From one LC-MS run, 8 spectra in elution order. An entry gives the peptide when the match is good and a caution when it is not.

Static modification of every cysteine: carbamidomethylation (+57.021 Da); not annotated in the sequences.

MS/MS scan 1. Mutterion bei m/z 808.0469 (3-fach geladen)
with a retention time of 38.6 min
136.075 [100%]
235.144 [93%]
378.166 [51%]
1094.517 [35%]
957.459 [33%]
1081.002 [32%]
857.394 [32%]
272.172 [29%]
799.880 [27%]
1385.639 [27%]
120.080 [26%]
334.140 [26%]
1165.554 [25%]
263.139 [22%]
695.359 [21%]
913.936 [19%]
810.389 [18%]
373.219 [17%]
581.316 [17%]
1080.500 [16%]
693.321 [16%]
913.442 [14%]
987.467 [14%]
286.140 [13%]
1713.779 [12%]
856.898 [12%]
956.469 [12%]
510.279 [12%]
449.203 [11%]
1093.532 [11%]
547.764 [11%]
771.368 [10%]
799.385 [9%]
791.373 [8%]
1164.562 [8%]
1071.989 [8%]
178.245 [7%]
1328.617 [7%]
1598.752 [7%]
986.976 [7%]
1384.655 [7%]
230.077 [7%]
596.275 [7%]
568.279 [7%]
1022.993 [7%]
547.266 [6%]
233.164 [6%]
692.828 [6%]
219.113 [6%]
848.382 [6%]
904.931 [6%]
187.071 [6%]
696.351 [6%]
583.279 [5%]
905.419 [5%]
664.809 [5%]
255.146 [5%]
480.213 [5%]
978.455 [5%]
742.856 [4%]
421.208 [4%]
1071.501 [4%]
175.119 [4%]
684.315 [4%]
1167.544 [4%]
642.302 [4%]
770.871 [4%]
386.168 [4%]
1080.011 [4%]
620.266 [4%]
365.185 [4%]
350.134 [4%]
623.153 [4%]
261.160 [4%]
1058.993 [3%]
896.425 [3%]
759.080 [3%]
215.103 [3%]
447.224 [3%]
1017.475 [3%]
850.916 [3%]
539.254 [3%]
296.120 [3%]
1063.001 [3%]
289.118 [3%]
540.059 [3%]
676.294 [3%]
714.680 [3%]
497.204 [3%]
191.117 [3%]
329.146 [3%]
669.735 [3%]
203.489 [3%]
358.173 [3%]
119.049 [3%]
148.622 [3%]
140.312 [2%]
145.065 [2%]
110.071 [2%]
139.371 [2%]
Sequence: ALHNETGKWGEQLACEYLM[Oxidation]R
Probability correct: 80%
Alternatives: something unlisted (20%)
Ions assigned: y1 +R (175.119), y8 (1071.501), y10 +EQ (1328.617), y10++ (664.809), y11 +G (1385.639), y11++ (693.321), b10 (1094.517), b10++ (547.764), b15++ (848.382), y11-H2O++ (684.315), y19-NH3++ (1167.544), b5-H2O (547.266), b10-NH3++ (539.254), immonium H (110.071), immonium Y (136.075)

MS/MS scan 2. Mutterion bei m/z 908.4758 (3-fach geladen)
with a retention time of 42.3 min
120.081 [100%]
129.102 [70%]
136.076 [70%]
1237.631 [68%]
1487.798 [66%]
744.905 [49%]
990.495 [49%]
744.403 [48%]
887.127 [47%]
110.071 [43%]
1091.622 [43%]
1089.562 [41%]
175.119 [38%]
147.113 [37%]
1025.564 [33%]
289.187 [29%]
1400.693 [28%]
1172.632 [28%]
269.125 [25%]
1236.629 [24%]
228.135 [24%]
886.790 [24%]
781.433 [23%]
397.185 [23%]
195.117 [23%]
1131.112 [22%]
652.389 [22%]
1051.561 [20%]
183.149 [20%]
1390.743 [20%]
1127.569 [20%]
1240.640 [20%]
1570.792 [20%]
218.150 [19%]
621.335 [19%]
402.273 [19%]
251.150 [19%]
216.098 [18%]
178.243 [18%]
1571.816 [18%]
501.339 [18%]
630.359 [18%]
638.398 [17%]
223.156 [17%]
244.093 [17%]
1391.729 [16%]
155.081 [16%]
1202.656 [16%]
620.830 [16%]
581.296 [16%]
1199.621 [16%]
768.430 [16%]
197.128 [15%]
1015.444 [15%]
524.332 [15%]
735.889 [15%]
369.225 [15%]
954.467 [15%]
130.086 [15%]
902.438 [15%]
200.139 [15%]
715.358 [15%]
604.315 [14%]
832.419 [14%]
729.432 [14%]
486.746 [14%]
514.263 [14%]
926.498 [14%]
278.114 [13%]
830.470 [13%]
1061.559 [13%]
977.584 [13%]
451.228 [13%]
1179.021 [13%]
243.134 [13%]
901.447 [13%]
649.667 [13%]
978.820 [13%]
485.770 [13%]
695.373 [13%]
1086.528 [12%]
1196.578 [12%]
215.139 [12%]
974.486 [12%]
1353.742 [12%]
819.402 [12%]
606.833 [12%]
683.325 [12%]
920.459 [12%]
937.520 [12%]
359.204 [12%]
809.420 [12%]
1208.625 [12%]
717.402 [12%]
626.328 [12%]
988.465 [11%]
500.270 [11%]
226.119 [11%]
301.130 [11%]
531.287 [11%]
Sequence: KM[Oxidation]SQLLDSAVFPGNQGGPLEHVIAAK
Probability correct: 99%
Ions assigned: y1 +K (147.113), y2 +A (218.150), y3 +A (289.187), y4 +I (402.273), y5 +V (501.339), y6 +H (638.398), y9 +PLE (977.584), y11 +GG (1091.622), y14 +GNQ (1390.743), y15 +P (1487.798), y15++ (744.403), b5 (604.315), b6 +L (717.402), b6++ (359.204), b7 +D (832.419), b9 +SA (990.495), b10 +V (1089.562), b11 +F (1236.629), y1-H2O (129.102), y1-NH3 (130.086), y2-H2O (200.139), y12-NH3 (1202.656), y15-NH3++ (735.889), y16-NH3++ (809.420), y21-H2O++ (1051.561), y23-NH3++ (1172.632), b7-CH4SO (768.430), b8-H2O (901.447), b8-NH3 (902.438), b8-H2O++ (451.228), b9-CH4SO (926.498), b9-H2O++ (486.746), b10-CH4SO (1025.564), internal-PGN (269.125), internal-PGNQ (397.185), immonium H (110.071), immonium F (120.081), y15++ 13C (744.905)
Likely interfering peptide: RVEEKENIEILYNTNTLGLYGENGVEGAHLVR, 4+, precursor 908.22. Ions: y1 (175.119), b4 (514.263), y4 (524.332), y6 (652.389), y7 (781.433), y9 (937.520), b9 (1127.569), y12 (1237.631), b11 (1353.742), y13 (1400.693), y15 (1570.792)

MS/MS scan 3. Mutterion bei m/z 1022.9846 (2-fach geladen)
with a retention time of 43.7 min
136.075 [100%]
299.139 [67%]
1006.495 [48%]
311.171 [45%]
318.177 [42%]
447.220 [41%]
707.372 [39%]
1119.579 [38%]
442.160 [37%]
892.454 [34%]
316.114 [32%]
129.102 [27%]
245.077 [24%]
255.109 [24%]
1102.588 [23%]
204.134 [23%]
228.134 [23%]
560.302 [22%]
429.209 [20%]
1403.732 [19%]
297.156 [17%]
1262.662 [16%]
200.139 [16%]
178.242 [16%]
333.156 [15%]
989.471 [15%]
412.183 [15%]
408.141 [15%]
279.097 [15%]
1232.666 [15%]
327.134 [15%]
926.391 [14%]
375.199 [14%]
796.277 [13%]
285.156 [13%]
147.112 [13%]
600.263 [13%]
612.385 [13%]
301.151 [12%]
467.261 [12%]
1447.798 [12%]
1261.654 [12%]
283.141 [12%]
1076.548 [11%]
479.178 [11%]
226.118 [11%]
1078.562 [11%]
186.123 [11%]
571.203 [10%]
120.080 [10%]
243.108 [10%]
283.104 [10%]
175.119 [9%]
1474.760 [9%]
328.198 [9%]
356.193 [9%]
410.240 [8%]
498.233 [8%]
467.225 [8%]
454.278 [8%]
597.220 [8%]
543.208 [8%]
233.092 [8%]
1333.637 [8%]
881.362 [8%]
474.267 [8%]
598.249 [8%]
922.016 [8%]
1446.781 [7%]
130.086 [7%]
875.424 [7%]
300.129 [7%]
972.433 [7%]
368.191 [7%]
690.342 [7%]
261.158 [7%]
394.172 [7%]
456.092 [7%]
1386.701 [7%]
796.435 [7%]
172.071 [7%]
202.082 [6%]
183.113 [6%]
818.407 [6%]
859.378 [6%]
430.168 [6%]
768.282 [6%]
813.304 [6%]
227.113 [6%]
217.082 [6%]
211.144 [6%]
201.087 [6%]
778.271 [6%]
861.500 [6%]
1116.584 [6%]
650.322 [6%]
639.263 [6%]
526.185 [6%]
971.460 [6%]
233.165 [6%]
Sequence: YYDEAGNLINGQFIENGK
Probability correct: 99%
Ions assigned: y1 +K (147.112), y2 +G (204.134), y3 +N (318.177), y4 +E (447.220), y5 +I (560.302), y6 +F (707.372), y8 +GQ (892.454), y9 +N (1006.495), y10 +I (1119.579), y11 +L (1232.666), y13 +GN (1403.732), y14 +A (1474.760), b2 +YY (327.134), b3 +D (442.160), b4 +E (571.203), b7 +AGN (813.304), b8 +L (926.391), y1-H2O (129.102), y1-NH3 (130.086), y2-H2O (186.123), y3-NH3 (301.151), y4-H2O (429.209), y6-NH3 (690.342), y7-NH3 (818.407), y8-NH3 (875.424), y9-NH3 (989.471), y13-NH3 (1386.701), b7-NH3 (796.277), a2 (299.139), a4 (543.208), internal-GN (172.071), internal-NL-CO (200.139), internal-EA (201.087), internal-DE-CO (217.082), internal-NL (228.134), internal-FI-CO (233.165), internal-AGN (243.108), internal-DE (245.077), internal-FI (261.158), internal-YD (279.097), internal-GNL (285.156), internal-NGQ (300.129), internal-DEA (316.114), internal-GQF (333.156), internal-AGNL (356.193), internal-YDE (408.141), internal-YDEA (479.178), immonium F (120.080), immonium Y (136.075)

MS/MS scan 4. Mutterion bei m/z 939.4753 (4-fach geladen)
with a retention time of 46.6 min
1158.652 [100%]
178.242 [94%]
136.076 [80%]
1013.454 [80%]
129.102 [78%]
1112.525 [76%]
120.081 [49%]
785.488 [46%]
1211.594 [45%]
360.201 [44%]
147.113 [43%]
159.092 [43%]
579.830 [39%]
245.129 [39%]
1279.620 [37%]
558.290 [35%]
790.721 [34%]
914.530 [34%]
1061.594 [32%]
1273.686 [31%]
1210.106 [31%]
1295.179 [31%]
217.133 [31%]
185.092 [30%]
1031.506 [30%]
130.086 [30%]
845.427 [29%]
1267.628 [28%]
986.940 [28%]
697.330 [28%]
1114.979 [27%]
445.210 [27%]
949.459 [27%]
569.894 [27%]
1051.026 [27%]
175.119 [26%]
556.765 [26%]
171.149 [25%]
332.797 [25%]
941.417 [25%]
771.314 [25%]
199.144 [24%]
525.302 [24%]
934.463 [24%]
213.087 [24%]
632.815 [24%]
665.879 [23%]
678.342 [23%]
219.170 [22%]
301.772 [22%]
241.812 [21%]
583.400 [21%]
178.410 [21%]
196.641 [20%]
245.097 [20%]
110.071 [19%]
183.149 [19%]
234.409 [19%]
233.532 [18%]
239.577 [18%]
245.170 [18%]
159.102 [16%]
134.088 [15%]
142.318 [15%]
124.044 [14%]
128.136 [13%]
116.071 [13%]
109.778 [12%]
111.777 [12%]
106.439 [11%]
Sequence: RFVQM[Oxidation]YGDVVLGM[Oxidation]KPENKEDIDPFEAIIQNVK
Probability correct: 90%
Ions assigned: y1 +K (147.113), y7 (785.488), y8 +E (914.530), y9 +F (1061.594), y10 +P (1158.652), y10++ (579.830), y11 +D (1273.686), b5 (678.342), b8 +YGD (1013.454), b9 +V (1112.525), b9++ (556.765), b10 +V (1211.594), y1-H2O (129.102), y1-NH3 (130.086), b8-CH4SO (949.459), internal-PFEA (445.210), internal-PFEAI (558.290), immonium F (120.081), immonium Y (136.076)

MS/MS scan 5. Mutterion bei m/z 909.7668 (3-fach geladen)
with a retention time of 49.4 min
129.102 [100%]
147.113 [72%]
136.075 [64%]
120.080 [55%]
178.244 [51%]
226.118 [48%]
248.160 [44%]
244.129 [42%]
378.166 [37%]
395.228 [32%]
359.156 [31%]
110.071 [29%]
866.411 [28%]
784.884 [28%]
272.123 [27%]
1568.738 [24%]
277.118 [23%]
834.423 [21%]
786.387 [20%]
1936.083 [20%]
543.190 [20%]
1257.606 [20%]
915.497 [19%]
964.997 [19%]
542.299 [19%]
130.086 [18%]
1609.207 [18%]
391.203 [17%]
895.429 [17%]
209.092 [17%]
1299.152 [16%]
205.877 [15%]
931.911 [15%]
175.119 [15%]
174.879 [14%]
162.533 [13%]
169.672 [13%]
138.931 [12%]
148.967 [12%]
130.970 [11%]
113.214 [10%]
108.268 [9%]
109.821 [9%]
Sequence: DKDFTEFIYPATM[Oxidation]HQTMLFFTK
Probability correct: 50%
Alternatives: DKDFTEFIYPATMHQTM[Oxidation]LFFTK (40%)
Ions assigned, assuming the first: y1 +K (147.113), y2 +T (248.160), y3 +F (395.228), y4 +F (542.299), y13++ (784.884), y14++ +Y (866.411), b2 +DK (244.129), b3 +D (359.156), y1-H2O (129.102), y1-NH3 (130.086), b2-H2O (226.118), internal-EF (277.118), internal-FTE (378.166), immonium H (110.071), immonium F (120.080), immonium Y (136.075)

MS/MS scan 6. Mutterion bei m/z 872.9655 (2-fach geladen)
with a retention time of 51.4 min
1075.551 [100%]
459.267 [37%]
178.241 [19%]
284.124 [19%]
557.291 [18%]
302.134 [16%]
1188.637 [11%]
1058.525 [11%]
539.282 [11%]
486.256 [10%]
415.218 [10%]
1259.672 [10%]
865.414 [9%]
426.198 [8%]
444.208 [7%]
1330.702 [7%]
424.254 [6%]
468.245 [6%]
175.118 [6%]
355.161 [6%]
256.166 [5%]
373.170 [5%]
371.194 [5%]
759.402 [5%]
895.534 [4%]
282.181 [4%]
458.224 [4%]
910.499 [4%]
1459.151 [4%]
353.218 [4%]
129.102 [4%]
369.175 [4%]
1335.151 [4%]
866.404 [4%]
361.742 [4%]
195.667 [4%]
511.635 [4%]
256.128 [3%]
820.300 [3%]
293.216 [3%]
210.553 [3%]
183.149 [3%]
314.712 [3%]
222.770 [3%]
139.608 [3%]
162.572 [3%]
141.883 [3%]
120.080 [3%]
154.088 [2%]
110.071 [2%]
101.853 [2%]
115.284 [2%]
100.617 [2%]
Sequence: DSVIAAIPIGYADGLNR
Probability correct: 99%
Ions assigned: y1 +R (175.118), y4 +GLN (459.267), y8 (865.414), y10 +PI (1075.551), y11 +I (1188.637), y12 +A (1259.672), y13 +A (1330.702), b3 +DSV (302.134), b4 +I (415.218), b5 +A (486.256), b6 +A (557.291), y10-NH3 (1058.525), b3-H2O (284.124), b5-H2O (468.245), b6-H2O (539.282), internal-IAA (256.166), internal-AIP (282.181), internal-AAIP (353.218)

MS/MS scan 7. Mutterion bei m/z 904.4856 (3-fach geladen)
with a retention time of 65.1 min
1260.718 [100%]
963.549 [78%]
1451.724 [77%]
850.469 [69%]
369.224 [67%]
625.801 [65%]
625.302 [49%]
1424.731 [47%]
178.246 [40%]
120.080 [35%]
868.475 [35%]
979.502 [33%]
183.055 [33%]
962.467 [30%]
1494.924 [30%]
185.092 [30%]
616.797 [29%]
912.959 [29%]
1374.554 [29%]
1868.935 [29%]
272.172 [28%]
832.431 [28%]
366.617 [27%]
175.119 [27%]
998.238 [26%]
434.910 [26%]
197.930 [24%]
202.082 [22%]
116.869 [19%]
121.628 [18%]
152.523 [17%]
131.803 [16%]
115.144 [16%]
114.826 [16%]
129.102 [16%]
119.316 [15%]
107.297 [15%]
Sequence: QSSRPYLFSNSLAPSIIGASLEVFK
Probability correct: 60%
Alternatives: something unlisted (40%)
Ions assigned: y8 (850.469), y9 +I (963.549), y12 +PSI (1260.718), b7 (832.431), b8 +F (979.502), b13 (1451.724), y1-H2O (129.102), b8-NH3 (962.467), b11-H2O++ (625.302), b11-NH3++ (625.801), internal-PS (185.092), internal-SN (202.082), immonium F (120.080)

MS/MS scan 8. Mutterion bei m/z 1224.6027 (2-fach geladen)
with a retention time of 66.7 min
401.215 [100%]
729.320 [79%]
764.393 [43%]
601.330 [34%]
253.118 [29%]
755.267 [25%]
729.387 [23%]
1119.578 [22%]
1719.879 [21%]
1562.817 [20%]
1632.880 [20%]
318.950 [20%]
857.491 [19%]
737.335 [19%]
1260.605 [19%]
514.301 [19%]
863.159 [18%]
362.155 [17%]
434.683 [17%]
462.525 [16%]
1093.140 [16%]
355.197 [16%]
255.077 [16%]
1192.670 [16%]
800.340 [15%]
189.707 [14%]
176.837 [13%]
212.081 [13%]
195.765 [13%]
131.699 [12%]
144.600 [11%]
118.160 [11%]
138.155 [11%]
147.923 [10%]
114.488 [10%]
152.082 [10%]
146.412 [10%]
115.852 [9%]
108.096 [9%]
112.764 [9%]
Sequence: [Gln->pyro-Glu]-QGFEGNLSATDILNQIYSLPER
Probability correct: 90%
Ions assigned: y3 +PER (401.215), y4 +L (514.301), y5 +S (601.330), y6 +Y (764.393), y9 +NQI (1119.578), y15 (1719.879), b7 (729.320)

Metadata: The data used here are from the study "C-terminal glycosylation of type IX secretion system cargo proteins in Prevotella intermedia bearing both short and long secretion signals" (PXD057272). The sample was obtained from Prevotella intermedia ATCC 25611 = DSM 20706. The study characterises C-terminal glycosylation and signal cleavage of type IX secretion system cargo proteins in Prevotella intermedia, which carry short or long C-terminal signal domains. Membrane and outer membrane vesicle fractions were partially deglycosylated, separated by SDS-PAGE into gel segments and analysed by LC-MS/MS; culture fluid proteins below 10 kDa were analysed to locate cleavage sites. Sample details: strain: ATCC 25611; medium: brain-heart infusion and tryptic soy broth with hemin, vitamin K and cysteine; time: 24 h growth. The digestion used trypsin. MS used: Orbitrap Fusion Lumos.